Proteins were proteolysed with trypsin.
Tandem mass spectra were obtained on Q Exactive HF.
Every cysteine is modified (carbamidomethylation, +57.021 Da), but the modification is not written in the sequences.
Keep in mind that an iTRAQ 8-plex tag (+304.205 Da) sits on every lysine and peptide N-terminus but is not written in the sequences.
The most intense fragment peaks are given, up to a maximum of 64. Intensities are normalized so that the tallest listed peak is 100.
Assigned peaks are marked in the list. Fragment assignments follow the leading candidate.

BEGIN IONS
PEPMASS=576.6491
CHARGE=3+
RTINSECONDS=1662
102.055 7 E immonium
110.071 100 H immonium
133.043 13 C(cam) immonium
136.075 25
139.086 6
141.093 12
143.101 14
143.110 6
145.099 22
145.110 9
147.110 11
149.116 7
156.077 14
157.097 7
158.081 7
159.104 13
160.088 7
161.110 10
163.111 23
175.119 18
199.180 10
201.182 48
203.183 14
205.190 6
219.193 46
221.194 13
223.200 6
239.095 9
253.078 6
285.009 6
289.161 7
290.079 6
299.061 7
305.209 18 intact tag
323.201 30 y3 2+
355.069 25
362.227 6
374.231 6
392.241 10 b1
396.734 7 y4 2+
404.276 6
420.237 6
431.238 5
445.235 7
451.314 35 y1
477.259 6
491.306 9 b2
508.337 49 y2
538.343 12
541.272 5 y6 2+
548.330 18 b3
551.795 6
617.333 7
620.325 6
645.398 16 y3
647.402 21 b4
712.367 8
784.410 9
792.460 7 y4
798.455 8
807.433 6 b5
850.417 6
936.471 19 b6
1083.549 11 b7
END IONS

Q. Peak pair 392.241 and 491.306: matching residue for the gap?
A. The gap is 99.065, which matches valine (V), residue mass 99.068.

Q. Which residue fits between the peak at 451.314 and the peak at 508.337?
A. The gap equals 57.023 and corresponds to glycine (G), which has a residue mass of 57.021.

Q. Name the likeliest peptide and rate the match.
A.
1. SVGVCEFHGK	0.99

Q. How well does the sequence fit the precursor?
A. Error -1.8 ppm vs. calculated m/z 576.6501.

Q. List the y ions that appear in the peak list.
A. y1, y2, y3, y4 and y6.

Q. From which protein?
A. ribonuclease H (C7M84_015015, A0A423U9M1), residues 78 to 87.

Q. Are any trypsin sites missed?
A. Zero missed sites.